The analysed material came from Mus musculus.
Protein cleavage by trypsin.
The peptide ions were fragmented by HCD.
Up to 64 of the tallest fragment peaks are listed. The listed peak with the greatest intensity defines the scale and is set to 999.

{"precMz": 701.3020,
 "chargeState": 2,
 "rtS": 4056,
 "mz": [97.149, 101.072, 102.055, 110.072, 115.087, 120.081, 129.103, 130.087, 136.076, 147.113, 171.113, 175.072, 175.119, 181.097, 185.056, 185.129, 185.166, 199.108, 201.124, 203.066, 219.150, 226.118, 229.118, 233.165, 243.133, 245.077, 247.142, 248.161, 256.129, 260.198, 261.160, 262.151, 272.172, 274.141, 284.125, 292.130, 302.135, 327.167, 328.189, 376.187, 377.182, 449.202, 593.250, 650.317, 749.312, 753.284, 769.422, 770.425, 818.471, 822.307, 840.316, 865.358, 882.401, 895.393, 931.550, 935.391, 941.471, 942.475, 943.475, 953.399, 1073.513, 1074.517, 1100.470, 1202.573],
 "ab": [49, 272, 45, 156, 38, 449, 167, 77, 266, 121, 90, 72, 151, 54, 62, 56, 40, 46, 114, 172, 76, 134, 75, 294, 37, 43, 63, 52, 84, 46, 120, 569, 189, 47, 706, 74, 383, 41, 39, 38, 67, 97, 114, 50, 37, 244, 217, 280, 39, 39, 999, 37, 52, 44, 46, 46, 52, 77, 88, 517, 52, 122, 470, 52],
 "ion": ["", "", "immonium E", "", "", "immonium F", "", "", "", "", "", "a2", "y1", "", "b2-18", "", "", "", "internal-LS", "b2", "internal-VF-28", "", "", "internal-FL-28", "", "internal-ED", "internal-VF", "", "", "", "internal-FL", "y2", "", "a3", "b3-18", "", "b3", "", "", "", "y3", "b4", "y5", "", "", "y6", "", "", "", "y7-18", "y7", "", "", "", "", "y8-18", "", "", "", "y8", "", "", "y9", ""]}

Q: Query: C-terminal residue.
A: R, that is, arginine.

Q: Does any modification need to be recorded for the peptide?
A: Yes; carbamidomethylation on C7.

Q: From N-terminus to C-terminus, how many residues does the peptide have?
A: 12 residues in total.

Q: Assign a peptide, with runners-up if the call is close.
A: DSVFLSC[+57.0215]SEDSR
How sure: confident
Competing matches: nothing close

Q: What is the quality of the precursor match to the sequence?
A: The calculated m/z comes out at 701.3012, for an error of +1.2 ppm.

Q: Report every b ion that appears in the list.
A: b2, b3 and b4.